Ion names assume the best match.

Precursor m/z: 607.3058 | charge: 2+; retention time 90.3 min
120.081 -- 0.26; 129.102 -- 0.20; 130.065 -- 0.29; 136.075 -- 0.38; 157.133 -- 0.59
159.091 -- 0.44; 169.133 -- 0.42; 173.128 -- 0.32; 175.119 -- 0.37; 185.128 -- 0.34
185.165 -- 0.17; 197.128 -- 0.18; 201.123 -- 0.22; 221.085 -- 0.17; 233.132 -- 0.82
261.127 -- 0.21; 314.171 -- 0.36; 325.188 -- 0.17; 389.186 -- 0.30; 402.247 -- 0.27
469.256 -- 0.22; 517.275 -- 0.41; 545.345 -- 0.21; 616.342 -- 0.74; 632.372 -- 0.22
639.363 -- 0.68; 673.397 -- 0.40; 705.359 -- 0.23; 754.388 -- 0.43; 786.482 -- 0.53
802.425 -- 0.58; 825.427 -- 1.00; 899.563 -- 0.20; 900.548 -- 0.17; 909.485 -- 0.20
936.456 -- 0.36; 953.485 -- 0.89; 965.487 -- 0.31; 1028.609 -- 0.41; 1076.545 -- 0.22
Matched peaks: 175.119 y1 +R, 469.256 y3 +FF, 639.363 y5 +GI, 754.388 y6 +D, 825.427 y7 +A, 953.485 y8 +Q, 261.127 b2 +M[+15.9949]L, 389.186 b3 +Q, 936.456 y8-17, 197.128 b2-64, 325.188 b3-64, 233.132 a2, 120.081 F immonium
Matches:
1. M[+15.9949]LQADGIFFR	almost certain
Elemental formula: C55H84N14O15S | Mass error: +0.8 ppm | Bond coverage: 6 of 9 | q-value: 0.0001 | Order taken from the database: M1-L2, G6-I7
Apparently also in the isolation window: AIEILQTGVIR, charge 2, m/z 606.87; its peaks: 185.128 b2, 314.171 b3, 545.345 y5, 673.397 y6, 786.482 y7, 899.563 y8, 1028.609 y9

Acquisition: Sampled organism(s): Mycobacterium tuberculosis H37Rv. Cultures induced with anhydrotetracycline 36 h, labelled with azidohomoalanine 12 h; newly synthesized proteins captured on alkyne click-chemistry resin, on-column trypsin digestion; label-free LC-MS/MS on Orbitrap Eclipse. Enzymatic digestion was performed using trypsin. The spectra were recorded on Orbitrap Eclipse.